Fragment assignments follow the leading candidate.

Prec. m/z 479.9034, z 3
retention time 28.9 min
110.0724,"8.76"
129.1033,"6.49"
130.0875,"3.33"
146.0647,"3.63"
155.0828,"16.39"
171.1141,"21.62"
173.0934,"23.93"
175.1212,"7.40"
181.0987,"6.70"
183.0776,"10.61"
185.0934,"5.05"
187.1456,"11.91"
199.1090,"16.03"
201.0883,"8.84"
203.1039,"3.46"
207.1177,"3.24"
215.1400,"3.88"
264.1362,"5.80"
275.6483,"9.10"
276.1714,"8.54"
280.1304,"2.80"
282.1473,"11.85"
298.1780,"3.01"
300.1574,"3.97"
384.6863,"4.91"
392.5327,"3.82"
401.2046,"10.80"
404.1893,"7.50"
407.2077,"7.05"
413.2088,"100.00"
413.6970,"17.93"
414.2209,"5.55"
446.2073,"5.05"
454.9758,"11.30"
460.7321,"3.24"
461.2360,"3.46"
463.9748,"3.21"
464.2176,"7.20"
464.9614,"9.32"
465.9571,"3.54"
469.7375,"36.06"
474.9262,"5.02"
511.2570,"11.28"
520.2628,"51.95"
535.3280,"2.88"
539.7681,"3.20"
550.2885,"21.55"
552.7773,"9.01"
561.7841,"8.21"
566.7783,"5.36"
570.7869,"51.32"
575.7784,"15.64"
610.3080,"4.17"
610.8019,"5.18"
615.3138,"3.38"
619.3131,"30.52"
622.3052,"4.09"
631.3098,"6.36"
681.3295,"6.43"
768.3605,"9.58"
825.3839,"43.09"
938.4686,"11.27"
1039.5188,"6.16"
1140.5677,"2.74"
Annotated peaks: y1 (175.1212), y2 (276.1714), y3^2 (207.1177), y4 (550.2885), y4^2 (275.6483), y5 (681.3295), y6 (768.3605), y6^2 (384.6863), y7 (825.3839), y8 (938.4686), y8^2 (469.7375), y9 (1039.5188), y9^2 (520.2628), y10 (1140.5677), y10^2 (570.7869), y11^2 (619.3131), y11^3 (413.2088), b2 (201.0883), y7-H2O^2 (404.1893), y8-H2O^2 (460.7321), y9-H2O^2 (511.2570), y10-H2O^2 (561.7841), y11-H2O^2 (610.3080), y11-NH3^2 (610.8019), b2-H2O (183.0776), b3-H2O (280.1304), a2 (173.0934), LG internal (171.1141), PT-H2O internal (181.0987), TT-H2O internal (185.0934), TL-CO internal (187.1456), PT internal (199.1090), TT internal (203.1039), TL internal (215.1400), PTT-H2O internal (282.1473), PTT internal (300.1574), immonium H (110.0724), y8-H2O^2 M+1 (461.2360)
Call: EAPTTLGSMHHTR
ID confidence: confident, 99%
Alternative assignments: none close
Chemical formula: C59H96N20O20S
Monoisotopic mass: 1436.6830 Da
Bonds covered: 11 of 12
Protein: Protein DBF4 homolog B (DBF4B, Q8NFT6)
Position in protein: 265-277
Taxon: Homo sapiens
Residues the ladder does not order: E1-A2

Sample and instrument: Sample: Homo sapiens. Note that fragmentation was by HCD.